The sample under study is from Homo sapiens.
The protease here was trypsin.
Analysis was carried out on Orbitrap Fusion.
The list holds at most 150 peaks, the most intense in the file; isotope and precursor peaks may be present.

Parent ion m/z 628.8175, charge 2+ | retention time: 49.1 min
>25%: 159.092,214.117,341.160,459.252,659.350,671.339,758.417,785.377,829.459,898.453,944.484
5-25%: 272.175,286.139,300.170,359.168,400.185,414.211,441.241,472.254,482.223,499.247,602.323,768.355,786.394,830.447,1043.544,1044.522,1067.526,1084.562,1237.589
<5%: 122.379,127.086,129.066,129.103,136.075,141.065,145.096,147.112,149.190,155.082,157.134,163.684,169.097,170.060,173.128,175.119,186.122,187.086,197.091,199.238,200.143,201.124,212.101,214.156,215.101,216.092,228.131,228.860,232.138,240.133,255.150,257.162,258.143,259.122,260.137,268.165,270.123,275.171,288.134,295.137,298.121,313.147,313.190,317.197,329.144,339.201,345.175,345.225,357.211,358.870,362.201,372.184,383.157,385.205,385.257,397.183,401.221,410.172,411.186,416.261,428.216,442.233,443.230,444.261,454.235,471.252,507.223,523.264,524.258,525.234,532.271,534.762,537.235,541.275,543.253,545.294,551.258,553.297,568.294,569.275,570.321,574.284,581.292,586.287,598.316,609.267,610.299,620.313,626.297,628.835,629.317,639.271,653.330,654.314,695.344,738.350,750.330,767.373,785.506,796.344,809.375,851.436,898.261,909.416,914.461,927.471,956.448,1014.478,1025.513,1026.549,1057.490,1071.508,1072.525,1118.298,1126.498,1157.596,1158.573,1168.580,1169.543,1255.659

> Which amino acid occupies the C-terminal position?
Lysine [K].

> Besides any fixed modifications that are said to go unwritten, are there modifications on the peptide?
No, none.

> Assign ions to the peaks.
129.103 y1-H2O, 145.096 a2, 147.112 y1, 155.082 b2-H2O, 159.092 imm. W, 212.101 internal NP, 228.131 internal LN, 257.162 y2-H2O, 258.143 y2-NH3, 260.137 internal TW-CO, 270.123 internal TW-H2O, 272.175 internal WL-CO, 275.171 y2, 288.134 internal TW, 295.137 internal PSQ-H2O, 300.170 internal WL, 313.147 internal PSQ, 341.160 b3-H2O, 345.175 y3-NH3, 359.168 b3, 362.201 y3, 414.211 internal WLN, 441.241 y4-H2O, 442.233 y4-NH3, 444.261 a4, 454.235 b4-H2O, 459.252 y4, 472.254 b4, 568.294 b5-H2O, 569.275 b5-NH3, 574.284 y5, 586.287 b5, 620.313 precursor-NH3(2+), 653.330 y6-H2O, 654.314 y6-NH3, 671.339 y6, 767.373 y7-H2O, 768.355 y7-NH3, 785.377 y7, 898.453 y8, 1067.526 y9-NH3, 1084.562 y9, 1168.580 y10-NH3

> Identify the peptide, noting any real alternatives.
{"ATWLNPDPSQK": "99%"}

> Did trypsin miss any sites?
The peptide contains none.